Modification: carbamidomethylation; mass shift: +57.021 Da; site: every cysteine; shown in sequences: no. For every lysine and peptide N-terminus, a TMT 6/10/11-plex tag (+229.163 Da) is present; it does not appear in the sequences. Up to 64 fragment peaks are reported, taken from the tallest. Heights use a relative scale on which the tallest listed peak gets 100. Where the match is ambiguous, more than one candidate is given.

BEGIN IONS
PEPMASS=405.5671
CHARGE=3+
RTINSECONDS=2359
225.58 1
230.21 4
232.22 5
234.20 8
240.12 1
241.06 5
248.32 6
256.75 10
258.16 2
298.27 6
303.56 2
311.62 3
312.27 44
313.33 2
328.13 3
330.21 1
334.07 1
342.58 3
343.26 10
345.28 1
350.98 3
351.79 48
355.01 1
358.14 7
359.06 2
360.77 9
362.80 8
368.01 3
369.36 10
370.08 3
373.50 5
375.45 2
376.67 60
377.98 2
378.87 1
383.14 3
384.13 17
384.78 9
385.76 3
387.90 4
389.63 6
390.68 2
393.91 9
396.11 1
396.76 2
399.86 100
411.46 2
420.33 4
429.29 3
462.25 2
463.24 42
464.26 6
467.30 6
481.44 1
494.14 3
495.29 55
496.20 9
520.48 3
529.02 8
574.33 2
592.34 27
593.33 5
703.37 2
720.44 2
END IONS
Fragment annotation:
  463.24 y_2+
  360.77 y_5++
  429.29 y_6++
  358.14 b_1+
  495.29 b_2+
  376.67 b_5++
  351.79 y_5-H2O++
  467.30 a_2+
  399.86 parent-H2O+++
  359.06 b_1+ iso1
  464.26 y_2+ iso1
  496.20 b_2+ iso1
Ranked matches:
  QHAEGSK	75%
  QHAGESK	5%
The order of two neighbouring residues is in doubt.
Measured neutral mass: 1213.679 Da

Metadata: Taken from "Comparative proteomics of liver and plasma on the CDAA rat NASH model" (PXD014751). Sampled organism(s): Rattus norvegicus. Conditions of this sample: strain: Han Wistar (RjHan:WI); time: 12 weeks on diet; diet: CDAA and CSAA animals mixed in one TMT plex. Enzyme: trypsin. Instrument and fragmentation method: Orbitrap Fusion Lumos, CID. Fragments were measured at unit resolution, so match them within 0.5 m/z.